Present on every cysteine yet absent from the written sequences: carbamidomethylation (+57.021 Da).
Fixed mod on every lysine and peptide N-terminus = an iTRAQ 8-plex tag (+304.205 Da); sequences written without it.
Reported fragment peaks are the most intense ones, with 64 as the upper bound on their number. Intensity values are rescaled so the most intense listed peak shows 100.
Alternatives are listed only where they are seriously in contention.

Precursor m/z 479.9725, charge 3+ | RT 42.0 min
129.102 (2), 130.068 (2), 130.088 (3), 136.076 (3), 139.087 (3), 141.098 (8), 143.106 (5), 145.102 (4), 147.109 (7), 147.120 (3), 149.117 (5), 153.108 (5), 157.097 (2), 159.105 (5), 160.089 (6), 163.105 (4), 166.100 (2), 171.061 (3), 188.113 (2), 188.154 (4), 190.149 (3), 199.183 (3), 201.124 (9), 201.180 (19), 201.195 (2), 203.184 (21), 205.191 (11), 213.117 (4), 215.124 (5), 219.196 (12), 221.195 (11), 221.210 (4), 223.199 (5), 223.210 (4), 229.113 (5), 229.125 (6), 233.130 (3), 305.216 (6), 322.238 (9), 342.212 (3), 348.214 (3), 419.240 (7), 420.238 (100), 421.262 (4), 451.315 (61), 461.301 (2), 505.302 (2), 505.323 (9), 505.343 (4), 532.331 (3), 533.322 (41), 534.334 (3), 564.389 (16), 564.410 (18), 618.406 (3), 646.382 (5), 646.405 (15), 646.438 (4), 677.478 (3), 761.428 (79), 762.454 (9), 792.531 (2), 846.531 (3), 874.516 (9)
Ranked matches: {"DLLDLIK": "likely, 65%", "DLLDIIK": "unlikely, 10%", "DIIDIIK": "unlikely, 10%", "DILDLLK": "unlikely, 10%"}
Fragment matches under the best match: 420.238 (b1) | 451.315 (y1) | 505.323 (a2) | 533.322 (b2) | 618.406 (a3) | 646.405 (b3) | 677.478 (y3) | 761.428 (b4) | 874.516 (b5)

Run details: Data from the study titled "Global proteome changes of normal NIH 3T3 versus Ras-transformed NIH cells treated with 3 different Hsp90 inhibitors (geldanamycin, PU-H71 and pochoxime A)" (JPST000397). The sample is from Mus musculus. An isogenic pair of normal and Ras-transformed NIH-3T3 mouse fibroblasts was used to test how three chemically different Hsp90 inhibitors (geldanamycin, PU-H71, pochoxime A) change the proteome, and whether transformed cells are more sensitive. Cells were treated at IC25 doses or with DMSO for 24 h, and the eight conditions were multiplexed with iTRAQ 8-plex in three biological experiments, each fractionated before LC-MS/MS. Sample conditions: material: cultured fibroblast cells; time: 24 h treatment; medium: DMEM with 10% fetal bovine serum; mixed in run: normal NIH-3T3 and Ras-transformed NIH-3T3 cells treated with vehicle (DMSO), geldanamycin, PU-H71 or pochoxime A. Proteins were digested with trypsin. Recorded on TripleTOF 5600.